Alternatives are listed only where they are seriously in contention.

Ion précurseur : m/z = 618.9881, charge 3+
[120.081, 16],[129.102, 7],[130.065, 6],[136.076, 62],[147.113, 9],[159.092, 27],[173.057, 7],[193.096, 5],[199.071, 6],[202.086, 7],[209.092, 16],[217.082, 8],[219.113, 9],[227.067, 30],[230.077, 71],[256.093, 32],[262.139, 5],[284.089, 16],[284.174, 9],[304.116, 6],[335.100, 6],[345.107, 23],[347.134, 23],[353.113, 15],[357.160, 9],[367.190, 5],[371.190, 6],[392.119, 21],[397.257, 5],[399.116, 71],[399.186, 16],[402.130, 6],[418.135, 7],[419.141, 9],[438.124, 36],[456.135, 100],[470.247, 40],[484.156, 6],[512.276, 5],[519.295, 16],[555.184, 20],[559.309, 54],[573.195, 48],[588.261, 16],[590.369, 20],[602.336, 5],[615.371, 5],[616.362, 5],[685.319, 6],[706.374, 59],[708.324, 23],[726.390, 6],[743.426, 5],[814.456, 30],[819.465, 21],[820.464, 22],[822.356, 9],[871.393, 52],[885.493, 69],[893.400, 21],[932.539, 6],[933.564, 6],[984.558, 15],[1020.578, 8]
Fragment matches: {"147.113": "y1", "284.174": "y2", "397.257": "y3", "615.371": "y5", "743.426": "y6", "814.456": "y7", "885.493": "y8", "984.558": "y9", "588.261": "b5", "685.319": "b6", "871.393": "b7", "129.102": "y1-H2O", "726.390": "y6-NH3", "120.081": "immonium F", "159.092": "immonium W"}
Likeliest peptide: NKTEDPWVAAQAFIHK
Certainty: 99%
Modifications: none
Chemical formula: C85H127N23O24
Calculated monoisotopic mass: 1853.9424 Da
Precursor error: +0.0 ppm
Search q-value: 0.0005
Precursor neutral mass: 1853.942 Da
Termini: one end was not made by the enzyme
Stretches of unproven order: N1-D5, A12-F13

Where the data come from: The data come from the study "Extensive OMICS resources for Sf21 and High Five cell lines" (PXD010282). Species listed for the study: Spodoptera frugiperda and Trichoplusia ni. Sample conditions: strain: High Five; material: cells; extract: tryptic peptides, high pH reversed-phase prefractionated; method: MaxQuant Andromeda peak list, HCD FTMS. Proteins were digested with trypsin. Where isotope peaks gave a fragment's charge, it was converted to its singly charged m/z.